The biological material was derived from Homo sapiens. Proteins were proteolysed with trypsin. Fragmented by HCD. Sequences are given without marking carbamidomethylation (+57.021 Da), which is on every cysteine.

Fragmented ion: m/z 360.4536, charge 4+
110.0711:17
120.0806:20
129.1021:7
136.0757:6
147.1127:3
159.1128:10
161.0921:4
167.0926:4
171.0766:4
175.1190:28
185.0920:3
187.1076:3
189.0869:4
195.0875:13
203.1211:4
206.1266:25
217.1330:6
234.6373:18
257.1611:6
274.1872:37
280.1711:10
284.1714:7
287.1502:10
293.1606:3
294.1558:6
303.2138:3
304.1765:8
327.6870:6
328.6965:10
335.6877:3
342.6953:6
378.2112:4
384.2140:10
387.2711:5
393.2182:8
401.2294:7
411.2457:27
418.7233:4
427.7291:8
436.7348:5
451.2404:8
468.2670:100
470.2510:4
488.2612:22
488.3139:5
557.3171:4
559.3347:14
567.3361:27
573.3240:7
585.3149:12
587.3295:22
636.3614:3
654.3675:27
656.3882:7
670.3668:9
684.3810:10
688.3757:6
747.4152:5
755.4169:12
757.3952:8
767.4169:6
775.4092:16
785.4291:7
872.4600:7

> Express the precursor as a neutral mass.
The calculation (m/z − 1.00728) × 4 returns 1437.785 Da.

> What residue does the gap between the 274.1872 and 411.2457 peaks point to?
Measured gap 137.0585 versus residue mass 137.0589: a match to histidine (H).

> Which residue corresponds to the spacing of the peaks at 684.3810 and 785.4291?
The step is 101.0481; threonine (T) has residue mass 101.0477 and matches it.

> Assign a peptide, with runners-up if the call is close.
PFRPSVTSVGHVR [98%]

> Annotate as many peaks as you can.
175.1190 = y1, 274.1872 = y2, 411.2457 = y3, 206.1266 = y3++, 468.2670 = y4, 234.6373 = y4++, 567.3361 = y5, 284.1714 = y5++, 654.3675 = y6, 327.6870 = y6++, 755.4169 = y7, 378.2112 = y7++, 401.2294 = b3, 585.3149 = b5, 293.1606 = b5++, 684.3810 = b6, 342.6953 = b6++, 785.4291 = b7, 393.2182 = b7++, 872.4600 = b8, 436.7348 = b8++, 257.1611 = y2-NH3, 451.2404 = y4-NH3, 636.3614 = y6-H2O, 767.4169 = b7-H2O, 384.2140 = b7-H2O++, 427.7291 = b8-H2O++, 217.1330 = a2, 557.3171 = a5, 656.3882 = a6, 159.1128 = internal SV-CO, 161.0921 = internal TS-CO, 167.0926 = internal GH-CO, 171.0766 = internal TS-H2O, 185.0920 = internal PS, 187.1076 = internal SV, 189.0869 = internal TS, 195.0875 = internal GH, 294.1558 = internal VGH, 304.1765 = internal FR, 488.2612 = internal FRPS, 110.0711 = H immonium, 120.0806 = F immonium

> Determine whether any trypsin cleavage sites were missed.
The peptide contains none.

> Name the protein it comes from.
Caspase recruitment domain-containing protein 11 (CARD11, Q9BXL7), residues 648 to 660.

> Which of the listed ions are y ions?
y1, y2, y3, y4, y5, y6 and y7.

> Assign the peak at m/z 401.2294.
Peak at m/z 401.2294, assigned b3: the first 3 residues (PFR), charge 1+.